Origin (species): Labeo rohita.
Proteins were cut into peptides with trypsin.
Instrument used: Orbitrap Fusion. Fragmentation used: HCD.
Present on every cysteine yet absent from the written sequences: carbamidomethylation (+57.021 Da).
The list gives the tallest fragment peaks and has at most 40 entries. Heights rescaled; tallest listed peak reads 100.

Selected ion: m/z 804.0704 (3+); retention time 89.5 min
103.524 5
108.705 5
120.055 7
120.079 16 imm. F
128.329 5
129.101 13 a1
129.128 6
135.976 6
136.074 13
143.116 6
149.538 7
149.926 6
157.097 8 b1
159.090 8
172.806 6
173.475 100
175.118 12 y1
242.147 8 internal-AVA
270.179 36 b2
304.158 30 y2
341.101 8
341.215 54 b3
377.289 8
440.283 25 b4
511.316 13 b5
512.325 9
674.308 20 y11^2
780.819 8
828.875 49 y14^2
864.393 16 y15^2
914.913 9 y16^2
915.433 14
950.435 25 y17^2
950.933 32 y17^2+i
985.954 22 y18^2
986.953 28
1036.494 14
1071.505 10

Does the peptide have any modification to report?
Yep: carbamylation on the N-terminus.

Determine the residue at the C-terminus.
R (arginine).

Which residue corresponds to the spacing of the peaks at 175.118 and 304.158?
Gap 129.040: glutamate (E), residue mass 129.043.

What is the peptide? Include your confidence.
(+43.01)-LLAVAATAPPDAPNRDEVFDER (90%)

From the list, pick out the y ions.
y1, y2, y11, y14, y15, y16, y17 and y18.

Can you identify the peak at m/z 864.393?
That peak, m/z 864.393, is y15^2: the last 15 residues (APPDAPNRDEVFDER), charge 2+.